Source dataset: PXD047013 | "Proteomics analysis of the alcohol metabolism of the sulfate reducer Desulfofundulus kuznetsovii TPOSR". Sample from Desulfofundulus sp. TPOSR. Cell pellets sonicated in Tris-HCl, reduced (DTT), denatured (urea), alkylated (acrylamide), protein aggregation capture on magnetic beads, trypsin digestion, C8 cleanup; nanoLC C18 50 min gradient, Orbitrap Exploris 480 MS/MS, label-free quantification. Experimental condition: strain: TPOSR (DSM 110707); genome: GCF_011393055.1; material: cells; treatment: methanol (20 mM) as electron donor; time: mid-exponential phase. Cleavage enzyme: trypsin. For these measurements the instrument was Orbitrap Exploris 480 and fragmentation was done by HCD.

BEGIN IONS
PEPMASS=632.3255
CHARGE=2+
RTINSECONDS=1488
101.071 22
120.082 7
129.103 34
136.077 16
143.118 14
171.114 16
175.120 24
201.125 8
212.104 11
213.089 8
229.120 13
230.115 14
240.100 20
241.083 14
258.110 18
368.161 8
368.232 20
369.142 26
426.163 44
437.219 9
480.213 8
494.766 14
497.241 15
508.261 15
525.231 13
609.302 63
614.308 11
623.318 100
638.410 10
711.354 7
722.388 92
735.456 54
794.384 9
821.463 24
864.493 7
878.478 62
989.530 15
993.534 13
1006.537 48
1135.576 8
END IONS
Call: QEQGVITAFDR (99%)
Modified residues: none
Molecular formula: C54H86N16O19
Calculated mass: 1262.6255 Da
Precursor mass error: +8.6 ppm
Neutral mass: 1262.636 Da
Peptide ends: one end was not made by the enzyme
Order not shown by the fragments: T7-A8, F9-D10
Fragment matches:
ion	m/z
precursor-H2O++	623.318
y6+	722.388
y5+	609.302
y8+	878.478
y9+	1006.537
b4-NH3+	426.163
b3-NH3+	369.142
y1+	175.120
y7+	821.463
a1+	101.071
b2-H2O+	240.100
b2+	258.110
b2-NH3+	241.083
a2+	230.115
y9-H2O++	494.766
b5-NH3+	525.231
y3+	437.219
b3-H2O+	368.161
y10+	1135.576
F immonium	120.082